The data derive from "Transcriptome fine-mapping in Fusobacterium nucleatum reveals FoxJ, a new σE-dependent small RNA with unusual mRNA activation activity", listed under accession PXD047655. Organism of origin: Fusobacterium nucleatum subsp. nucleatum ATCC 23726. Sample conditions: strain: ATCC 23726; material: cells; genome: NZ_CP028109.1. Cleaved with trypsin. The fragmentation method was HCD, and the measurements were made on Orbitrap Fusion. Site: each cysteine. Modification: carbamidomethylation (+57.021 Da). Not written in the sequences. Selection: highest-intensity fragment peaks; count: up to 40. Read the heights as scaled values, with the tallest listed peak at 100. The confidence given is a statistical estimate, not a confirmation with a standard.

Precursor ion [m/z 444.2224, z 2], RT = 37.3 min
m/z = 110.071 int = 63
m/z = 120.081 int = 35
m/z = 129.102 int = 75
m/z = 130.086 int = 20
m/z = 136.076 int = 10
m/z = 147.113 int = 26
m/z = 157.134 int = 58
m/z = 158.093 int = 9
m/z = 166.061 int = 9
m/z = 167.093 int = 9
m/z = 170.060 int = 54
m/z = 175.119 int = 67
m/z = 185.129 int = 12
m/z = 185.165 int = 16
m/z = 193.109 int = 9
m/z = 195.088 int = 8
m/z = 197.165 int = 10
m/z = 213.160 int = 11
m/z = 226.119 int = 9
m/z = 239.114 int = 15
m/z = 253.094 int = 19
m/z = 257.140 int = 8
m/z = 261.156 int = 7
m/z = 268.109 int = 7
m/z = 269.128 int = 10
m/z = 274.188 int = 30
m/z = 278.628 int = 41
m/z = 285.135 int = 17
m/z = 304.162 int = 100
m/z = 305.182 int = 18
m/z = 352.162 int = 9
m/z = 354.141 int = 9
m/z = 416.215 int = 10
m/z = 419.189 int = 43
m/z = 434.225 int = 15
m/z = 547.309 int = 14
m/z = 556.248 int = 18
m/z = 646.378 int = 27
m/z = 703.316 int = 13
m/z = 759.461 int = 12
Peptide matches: {"AIFHN[+0.9840]ER": "99%"}
Elemental formula: C39H58N12O12 | Calculated monoisotopic mass: 886.4297 Da | Error: +0.6 ppm | Share of listed intensity explained: 54% | Bond coverage: 5 of 6 | Protein: L-lactate dehydrogenase (ldh, Q8RED8) | Position in protein: 245-251
Identified fragments:
m/z = 110.071 int = 63 id = immonium H
m/z = 120.081 int = 35 id = immonium F
m/z = 129.102 int = 75 id = ?
m/z = 130.086 int = 20 id = ?
m/z = 136.076 int = 10 id = ?
m/z = 147.113 int = 26 id = ?
m/z = 157.134 int = 58 id = a2
m/z = 158.093 int = 9 id = y1-NH3
m/z = 166.061 int = 9 id = ?
m/z = 167.093 int = 9 id = ?
m/z = 170.060 int = 54 id = ?
m/z = 175.119 int = 67 id = y1
m/z = 185.129 int = 12 id = b2
m/z = 185.165 int = 16 id = ?
m/z = 193.109 int = 9 id = ?
m/z = 195.088 int = 8 id = ?
m/z = 197.165 int = 10 id = ?
m/z = 213.160 int = 11 id = ?
m/z = 226.119 int = 9 id = ?
m/z = 239.114 int = 15 id = ?
m/z = 253.094 int = 19 id = internal HN[+0.9840]
m/z = 257.140 int = 8 id = internal FH-CO
m/z = 261.156 int = 7 id = ?
m/z = 268.109 int = 7 id = ?
m/z = 269.128 int = 10 id = ?
m/z = 274.188 int = 30 id = ?
m/z = 278.628 int = 41 id = y4++
m/z = 285.135 int = 17 id = internal FH
m/z = 304.162 int = 100 id = y2
m/z = 305.182 int = 18 id = ?
m/z = 352.162 int = 9 id = y5++
m/z = 354.141 int = 9 id = ?
m/z = 416.215 int = 10 id = ?
m/z = 419.189 int = 43 id = y3
m/z = 434.225 int = 15 id = ?
m/z = 547.309 int = 14 id = ?
m/z = 556.248 int = 18 id = y4
m/z = 646.378 int = 27 id = ?
m/z = 703.316 int = 13 id = y5
m/z = 759.461 int = 12 id = ?